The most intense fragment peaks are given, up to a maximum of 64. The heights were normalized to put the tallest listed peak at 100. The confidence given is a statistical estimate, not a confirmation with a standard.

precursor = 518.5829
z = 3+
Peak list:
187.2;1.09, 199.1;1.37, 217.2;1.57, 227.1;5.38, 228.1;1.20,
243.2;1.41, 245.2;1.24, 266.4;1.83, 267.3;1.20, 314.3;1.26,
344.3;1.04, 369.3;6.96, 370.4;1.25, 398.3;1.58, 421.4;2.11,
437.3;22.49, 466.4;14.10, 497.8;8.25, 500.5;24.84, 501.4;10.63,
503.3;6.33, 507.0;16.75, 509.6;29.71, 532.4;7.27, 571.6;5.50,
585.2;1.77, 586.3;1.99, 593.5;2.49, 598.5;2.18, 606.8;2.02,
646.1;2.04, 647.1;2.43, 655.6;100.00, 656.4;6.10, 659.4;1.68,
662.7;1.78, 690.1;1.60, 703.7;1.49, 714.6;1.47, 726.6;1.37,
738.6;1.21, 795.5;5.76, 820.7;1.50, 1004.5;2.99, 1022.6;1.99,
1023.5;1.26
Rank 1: [+42.0106]-DSPANASHSLYPPR
ID confidence: highly likely, 85%
Also possible: none
Modified residues: acetylation on the N-terminus; Elemental formula: C67H100N20O23; Precursor error: -0.1 ppm; Intensity explained: 53%; Bonds covered: 6 of 13; Observed mass: 1552.727 Da
Assigned peaks: [(227.1, "b2-H2O"), (369.3, "y3"), (370.4, "y3 iso1"), (437.3, "y12³⁺"), (466.4, "y13³⁺"), (532.4, "y4"), (571.6, "y10²⁺"), (593.5, "b11²⁺"), (606.8, "y11²⁺"), (655.6, "y12²⁺"), (1004.5, "b10-H2O")]

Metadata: Sample source (organism): Arabidopsis thaliana. Digestion was done with trypsin. The peptides were measured on LTQ Orbitrap Velos. MS2 resolution: low (0.5 m/z tolerance).